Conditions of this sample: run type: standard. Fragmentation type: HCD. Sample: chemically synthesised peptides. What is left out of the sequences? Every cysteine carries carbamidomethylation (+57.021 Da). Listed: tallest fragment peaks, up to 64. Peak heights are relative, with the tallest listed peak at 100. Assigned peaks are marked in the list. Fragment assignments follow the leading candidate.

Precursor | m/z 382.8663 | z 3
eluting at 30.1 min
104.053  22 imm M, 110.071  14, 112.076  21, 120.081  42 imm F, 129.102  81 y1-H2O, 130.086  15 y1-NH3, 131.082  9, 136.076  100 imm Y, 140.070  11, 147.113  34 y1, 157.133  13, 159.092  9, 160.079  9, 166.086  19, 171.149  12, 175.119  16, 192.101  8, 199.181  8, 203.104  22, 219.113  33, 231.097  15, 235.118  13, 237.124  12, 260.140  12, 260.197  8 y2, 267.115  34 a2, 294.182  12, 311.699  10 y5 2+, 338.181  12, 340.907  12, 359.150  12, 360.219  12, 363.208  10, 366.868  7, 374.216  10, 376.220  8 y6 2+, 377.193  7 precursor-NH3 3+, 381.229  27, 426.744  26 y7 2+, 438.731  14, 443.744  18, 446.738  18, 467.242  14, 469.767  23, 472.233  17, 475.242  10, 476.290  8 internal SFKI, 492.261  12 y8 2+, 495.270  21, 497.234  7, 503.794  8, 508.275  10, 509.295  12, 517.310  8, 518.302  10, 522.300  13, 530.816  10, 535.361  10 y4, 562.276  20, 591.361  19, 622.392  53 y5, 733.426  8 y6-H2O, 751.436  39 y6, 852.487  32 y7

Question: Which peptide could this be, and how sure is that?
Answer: YMTESFKIK
Conf.: 99%

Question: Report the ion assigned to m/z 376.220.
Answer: The ion y6 2+ gives the peak at m/z 376.220; it corresponds to the last 6 residues (ESFKIK), charge 2+.

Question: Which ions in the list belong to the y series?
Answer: y1, y2, y4, y5, y6, y7 and y8.

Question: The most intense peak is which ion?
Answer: Ion: imm Y. m/z: 136.076. Corresponds to the immonium ion of tyrosine.

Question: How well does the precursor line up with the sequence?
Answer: theoretical_mz=382.8670; error=-1.8 ppm.